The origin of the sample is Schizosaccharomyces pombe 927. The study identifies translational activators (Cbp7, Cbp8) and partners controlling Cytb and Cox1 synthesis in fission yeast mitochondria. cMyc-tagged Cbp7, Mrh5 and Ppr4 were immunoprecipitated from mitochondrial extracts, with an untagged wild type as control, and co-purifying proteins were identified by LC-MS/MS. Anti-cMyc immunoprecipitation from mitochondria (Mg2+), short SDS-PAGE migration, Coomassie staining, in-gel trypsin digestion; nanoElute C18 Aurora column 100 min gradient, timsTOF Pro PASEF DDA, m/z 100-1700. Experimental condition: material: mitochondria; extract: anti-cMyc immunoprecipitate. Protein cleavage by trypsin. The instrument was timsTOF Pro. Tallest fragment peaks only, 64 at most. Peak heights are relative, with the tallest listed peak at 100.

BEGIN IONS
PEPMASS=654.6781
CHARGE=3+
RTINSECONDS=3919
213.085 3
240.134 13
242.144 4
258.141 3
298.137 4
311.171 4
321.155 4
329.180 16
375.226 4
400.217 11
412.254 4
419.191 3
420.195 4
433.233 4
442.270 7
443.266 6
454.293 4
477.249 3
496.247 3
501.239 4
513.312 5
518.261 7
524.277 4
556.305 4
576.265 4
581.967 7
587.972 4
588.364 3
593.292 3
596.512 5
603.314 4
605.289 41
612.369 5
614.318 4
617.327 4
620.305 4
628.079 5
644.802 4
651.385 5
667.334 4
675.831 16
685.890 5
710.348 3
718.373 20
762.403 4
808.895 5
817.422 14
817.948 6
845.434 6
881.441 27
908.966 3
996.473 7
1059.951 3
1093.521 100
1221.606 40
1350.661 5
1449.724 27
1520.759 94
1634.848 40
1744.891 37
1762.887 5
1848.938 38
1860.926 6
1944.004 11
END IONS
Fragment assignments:
419.191,y3+
518.261,y4+
605.289,y5+
718.373,y6+
881.441,y7+
996.473,y8+
1093.521,y9+
1221.606,y10+
1350.661,y11+
675.831,y11++
1449.724,y12+
1520.759,y13+
817.422,y14++
587.972,y15+++
1848.938,y16+
329.180,b3+
442.270,b4+
513.312,b5+
612.369,b6+
501.239,y4-NH3+
1744.891,y15-NH3+
311.171,b3-H2O+
614.318,b11-NH3++
400.217,SQIA internal
412.254,QIAV internal
576.265,PDYLS internal
Proposed peptide: LSQIAVEKPDYLSVEDR
Estimated probability: 99%
Modifications: none; Formula: C86H140N22O30; Calculated mass: 1961.0106 Da; Share of listed intensity explained: 72%; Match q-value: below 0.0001; From protein: Aminopeptidase 1 (ape1, Q9USX1); Position in protein: 563-579; Organism: Schizosaccharomyces pombe; Observed mass: 1961.012 Da; Order taken from the database: E15-R17